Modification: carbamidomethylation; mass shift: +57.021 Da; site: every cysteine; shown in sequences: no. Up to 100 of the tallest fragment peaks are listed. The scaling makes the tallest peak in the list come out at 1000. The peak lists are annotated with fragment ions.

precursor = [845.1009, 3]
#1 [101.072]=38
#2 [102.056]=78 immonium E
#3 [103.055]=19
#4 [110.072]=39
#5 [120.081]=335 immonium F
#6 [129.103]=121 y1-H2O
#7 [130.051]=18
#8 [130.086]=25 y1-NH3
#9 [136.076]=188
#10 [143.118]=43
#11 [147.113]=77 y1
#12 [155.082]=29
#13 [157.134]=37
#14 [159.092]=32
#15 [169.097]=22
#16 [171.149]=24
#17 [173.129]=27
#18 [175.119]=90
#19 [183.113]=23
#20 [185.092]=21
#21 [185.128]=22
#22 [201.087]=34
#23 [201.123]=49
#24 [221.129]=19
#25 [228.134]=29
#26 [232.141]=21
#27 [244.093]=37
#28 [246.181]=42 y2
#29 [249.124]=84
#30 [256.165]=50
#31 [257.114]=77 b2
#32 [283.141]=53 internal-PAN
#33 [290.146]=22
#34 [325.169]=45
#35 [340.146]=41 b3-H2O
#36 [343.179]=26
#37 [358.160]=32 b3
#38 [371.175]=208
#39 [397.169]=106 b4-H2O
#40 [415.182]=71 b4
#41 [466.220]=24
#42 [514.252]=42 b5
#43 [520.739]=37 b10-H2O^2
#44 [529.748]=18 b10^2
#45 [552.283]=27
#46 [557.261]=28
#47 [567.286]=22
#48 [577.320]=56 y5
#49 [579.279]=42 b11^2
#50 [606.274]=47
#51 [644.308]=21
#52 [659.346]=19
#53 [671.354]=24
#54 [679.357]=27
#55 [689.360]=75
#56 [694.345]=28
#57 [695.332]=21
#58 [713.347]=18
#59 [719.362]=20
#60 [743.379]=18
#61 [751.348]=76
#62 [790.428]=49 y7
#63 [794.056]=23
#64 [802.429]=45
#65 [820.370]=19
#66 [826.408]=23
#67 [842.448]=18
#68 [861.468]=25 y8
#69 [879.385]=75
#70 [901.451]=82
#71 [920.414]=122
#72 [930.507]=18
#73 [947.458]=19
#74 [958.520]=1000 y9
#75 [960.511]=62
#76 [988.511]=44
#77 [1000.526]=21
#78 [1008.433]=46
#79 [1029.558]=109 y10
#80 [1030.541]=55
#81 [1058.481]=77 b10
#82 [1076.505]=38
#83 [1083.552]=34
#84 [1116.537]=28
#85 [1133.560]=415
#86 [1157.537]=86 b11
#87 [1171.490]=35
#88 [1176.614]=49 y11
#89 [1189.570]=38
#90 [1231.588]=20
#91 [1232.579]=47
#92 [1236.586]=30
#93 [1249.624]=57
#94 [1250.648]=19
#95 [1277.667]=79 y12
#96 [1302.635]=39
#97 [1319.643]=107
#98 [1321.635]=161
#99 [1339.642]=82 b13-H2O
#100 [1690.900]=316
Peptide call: [Formyl]-VETGVM[Oxidation]KPGDVVTFAPANVTTEVK [70%]; alternatively [Formyl]-VETGVMKP[Oxidation]GDVVTFAPANVTTEVK [15%]
These differ only in where the modification sits.
Measured neutral mass: 2532.281 Da

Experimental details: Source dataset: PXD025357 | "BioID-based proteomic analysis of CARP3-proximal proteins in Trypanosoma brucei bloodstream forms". The biological material was derived from Trypanosoma brucei. Sample conditions: material: cells; time: bloodstream form. The digestion used trypsin. Instrument of acquisition: Q Exactive. The peak lists were processed by MaxQuant, which moves fragments of known charge to their 1+ m/z.